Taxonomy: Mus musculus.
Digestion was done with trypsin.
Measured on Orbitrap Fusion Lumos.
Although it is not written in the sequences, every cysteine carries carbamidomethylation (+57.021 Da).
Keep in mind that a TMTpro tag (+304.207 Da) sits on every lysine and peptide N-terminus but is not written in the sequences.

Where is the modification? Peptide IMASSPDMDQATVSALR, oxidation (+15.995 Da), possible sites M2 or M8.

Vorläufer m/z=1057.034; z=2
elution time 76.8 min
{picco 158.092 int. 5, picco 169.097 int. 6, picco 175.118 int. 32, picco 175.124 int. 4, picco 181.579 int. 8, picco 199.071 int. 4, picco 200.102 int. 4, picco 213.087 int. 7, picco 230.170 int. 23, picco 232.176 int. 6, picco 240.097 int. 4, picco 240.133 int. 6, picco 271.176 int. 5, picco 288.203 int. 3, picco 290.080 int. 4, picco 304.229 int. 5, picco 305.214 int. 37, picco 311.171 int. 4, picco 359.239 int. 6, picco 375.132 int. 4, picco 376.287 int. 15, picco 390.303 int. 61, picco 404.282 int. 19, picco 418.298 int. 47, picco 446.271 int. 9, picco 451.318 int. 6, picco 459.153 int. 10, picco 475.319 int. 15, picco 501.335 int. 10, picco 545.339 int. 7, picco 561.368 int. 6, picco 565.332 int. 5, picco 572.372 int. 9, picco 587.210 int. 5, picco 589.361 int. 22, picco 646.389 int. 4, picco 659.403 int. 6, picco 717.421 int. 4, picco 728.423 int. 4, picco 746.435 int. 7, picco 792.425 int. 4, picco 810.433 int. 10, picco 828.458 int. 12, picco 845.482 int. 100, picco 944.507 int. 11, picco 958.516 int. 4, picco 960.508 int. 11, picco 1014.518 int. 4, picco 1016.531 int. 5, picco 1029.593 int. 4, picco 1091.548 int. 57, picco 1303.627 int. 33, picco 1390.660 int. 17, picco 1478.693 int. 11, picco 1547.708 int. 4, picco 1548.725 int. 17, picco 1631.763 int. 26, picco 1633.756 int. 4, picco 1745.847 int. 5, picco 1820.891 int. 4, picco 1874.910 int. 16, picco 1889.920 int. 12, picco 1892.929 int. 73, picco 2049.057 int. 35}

M2, not M8, is consistent with y10 at 1091.548, y12 at 1303.627 and y15 at 1548.725. The residue carrying it is M2: IM(+15.99)ASSPDMDQATVSALR.

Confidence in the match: 0.99
What each peak is:
| m/z | ion |
|---|---|
| 158.092 | y1-NH3 |
| 175.118 | y1 |
| 200.102 | QA internal |
| 213.087 | PD internal |
| 271.176 | y2-NH3 |
| 288.203 | y2 |
| 305.214 | tag ion |
| 359.239 | y3 |
| 375.132 | MDQ internal |
| 390.303 | a1 |
| 418.298 | b1 |
| 446.271 | y4 |
| 459.153 | PDMD internal |
| 501.335 | b2-CH4SO |
| 545.339 | y5 |
| 565.332 | b2 |
| 572.372 | b3-CH4SO |
| 587.210 | PDMDQ internal |
| 646.389 | y6 |
| 659.403 | b4-CH4SO |
| 717.421 | y7 |
| 746.435 | b5-CH4SO |
| 792.425 | b5-H2O |
| 810.433 | b5 |
| 828.458 | y8-NH3 |
| 845.482 | y8 |
| 958.516 | b7-CH4SO |
| 960.508 | y9 |
| 1091.548 | y10 |
| 1303.627 | y12 |
| 1390.660 | y13 |
| 1548.725 | y15 |
| 1631.763 | y16-CH4SO |